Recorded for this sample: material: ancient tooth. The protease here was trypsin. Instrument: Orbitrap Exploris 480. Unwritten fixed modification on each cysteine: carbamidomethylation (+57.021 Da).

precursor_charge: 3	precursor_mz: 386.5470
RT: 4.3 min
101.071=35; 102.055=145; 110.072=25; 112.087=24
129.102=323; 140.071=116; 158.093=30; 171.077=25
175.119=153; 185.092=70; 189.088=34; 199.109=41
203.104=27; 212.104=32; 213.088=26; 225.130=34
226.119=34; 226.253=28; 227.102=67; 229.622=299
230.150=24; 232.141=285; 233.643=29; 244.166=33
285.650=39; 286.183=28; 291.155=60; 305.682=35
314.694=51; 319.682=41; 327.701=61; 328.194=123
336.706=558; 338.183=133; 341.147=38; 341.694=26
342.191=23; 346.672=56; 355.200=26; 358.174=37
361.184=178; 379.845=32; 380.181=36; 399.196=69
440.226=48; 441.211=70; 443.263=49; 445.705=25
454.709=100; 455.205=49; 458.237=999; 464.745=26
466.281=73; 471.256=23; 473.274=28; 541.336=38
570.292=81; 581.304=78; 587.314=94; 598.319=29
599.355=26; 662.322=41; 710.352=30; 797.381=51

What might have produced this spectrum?
#1 TKKDNIPEGR: 99%

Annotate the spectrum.
y4 (458.237) | y4++ (229.622) | y2 (232.141) | y3 (361.184) | y1 (175.119) | imm. E (102.055) | b5 (587.314) | b5-NH3 (570.292) | y4-NH3 (441.211) | internal-PE (227.102) | y4-H2O (440.226) | internal-PE-CO (199.109) | b5-NH3++ (285.650) | internal-KDN (358.174) | y1-NH3 (158.093) | b4 (473.274) | y8++ (464.745) | imm. R-NH3 (112.087) | b2 (230.150) | b6-NH3++ (342.191) | internal-KDNI (471.256)
Likely co-fragmented peptide: QTESEDKYR (3+), giving y2 (338.183) | y3 (466.281) | y4 (581.304) | y5 (710.352) | y6 (797.381)